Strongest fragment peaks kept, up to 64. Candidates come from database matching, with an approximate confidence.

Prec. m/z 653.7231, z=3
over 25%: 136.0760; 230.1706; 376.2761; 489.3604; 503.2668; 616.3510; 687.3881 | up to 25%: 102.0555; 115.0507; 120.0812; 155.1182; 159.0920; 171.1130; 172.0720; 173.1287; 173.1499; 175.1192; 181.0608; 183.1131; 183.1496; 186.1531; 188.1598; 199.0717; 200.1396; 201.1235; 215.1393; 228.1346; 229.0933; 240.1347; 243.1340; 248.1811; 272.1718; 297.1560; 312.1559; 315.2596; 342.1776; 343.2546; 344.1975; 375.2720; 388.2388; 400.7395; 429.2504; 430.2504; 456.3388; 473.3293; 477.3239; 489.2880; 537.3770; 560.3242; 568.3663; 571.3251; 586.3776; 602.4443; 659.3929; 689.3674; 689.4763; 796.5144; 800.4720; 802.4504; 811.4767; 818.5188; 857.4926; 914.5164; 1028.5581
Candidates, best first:
#1 (tmt)-GTDIALGGNLESLLK(tmt): 99%
Mods: a TMT 6/10/11-plex tag on the N-terminus and a TMT 6/10/11-plex tag on K15
Formula: C81[13C]8H153N19[15N]2O27
Theoretical neutral mass: 1958.1454 Da
Precursor error: +1.1 ppm
Explained intensity: 66%
Bonds covered: 13 of 14
From protein: Protein translocase subunit SecA (secA, Q4G377)
Taxon: Emiliania huxleyi
Order taken from the database: G1-T2
Ion assignments: 102.06 imm E, 115.05 int GG, 171.11 int LG, 172.07 int GN, 173.13 int SL-28, 183.11 int SL-18, 200.14 int NL-28, 201.12 int SL, 215.14 int LE-28, 228.13 int NL, 229.09 int GGN, 230.17 intact tag, 243.13 int LE, 342.18 int LGGN, 376.28 y1, 388.24 b2, 489.36 y2, 503.27 b3, 602.44 y3, 616.35 b4, 659.39 a5, 687.39 b5, 689.48 y4, 800.47 b6, 818.52 y5, 857.49 b7, 914.52 b8, 1028.56 b9

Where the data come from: Sample organism: Emiliania huxleyi. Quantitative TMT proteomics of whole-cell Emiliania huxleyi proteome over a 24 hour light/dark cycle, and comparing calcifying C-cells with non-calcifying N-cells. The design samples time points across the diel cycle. The digest was prepared with trypsin. Data were collected with HCD fragmentation on Q Exactive HF.